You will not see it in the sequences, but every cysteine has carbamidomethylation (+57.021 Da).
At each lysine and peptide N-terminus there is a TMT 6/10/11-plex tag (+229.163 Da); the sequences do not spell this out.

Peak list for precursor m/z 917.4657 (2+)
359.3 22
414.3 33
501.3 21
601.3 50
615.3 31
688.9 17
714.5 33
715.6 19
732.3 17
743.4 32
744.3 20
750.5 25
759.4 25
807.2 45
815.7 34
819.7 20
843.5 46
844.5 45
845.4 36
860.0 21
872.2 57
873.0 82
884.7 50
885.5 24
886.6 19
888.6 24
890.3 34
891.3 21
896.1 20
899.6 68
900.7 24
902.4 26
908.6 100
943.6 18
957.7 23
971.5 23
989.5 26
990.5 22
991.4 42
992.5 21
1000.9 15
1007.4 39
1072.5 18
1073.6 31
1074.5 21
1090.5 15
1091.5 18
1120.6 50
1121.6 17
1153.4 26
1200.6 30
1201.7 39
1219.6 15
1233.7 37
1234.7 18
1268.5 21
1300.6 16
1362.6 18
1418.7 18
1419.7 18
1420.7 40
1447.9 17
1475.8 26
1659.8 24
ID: ELELEACSQELQR
Chance of being right: 0.99
Elemental formula: C73[13C]4H129N20[15N]O28S
Calculated mass: 1832.9141 Da
Matched intensity: 31%
Bond coverage: 7 of 12
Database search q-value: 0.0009
Source protein: Leucine zipper putative tumor suppressor 2 (LZTS2, Q9BRK4)
Protein's organism: Homo sapiens
Precursor neutral mass: 1832.917 Da
Annotated peaks:
| m/z | ion |
|---|---|
| 359.3 | b1 |
| 601.3 | b3 |
| 714.5 | b4 |
| 715.6 | b4+i |
| 843.5 | b5 |
| 902.4 | y7-H2O |
| 908.6 | precursor-H2O^2 |
| 991.4 | y8 |
| 992.5 | y8+i |
| 1120.6 | y9 |
| 1121.6 | y9+i |
| 1233.7 | y10 |
| 1234.7 | y10+i |
| 1362.6 | y11 |
| 1418.7 | b10 |
| 1419.7 | b10+i |
| 1475.8 | y12 |
| 1659.8 | b12 |

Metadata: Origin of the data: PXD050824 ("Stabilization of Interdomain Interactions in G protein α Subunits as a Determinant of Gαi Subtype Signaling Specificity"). The sample was sourced from Homo sapiens. The peptides result from digestion with trypsin. Fragment spectra were generated by CID and measured on Orbitrap Fusion. Fragments were measured at unit resolution, so match them within 0.5 m/z.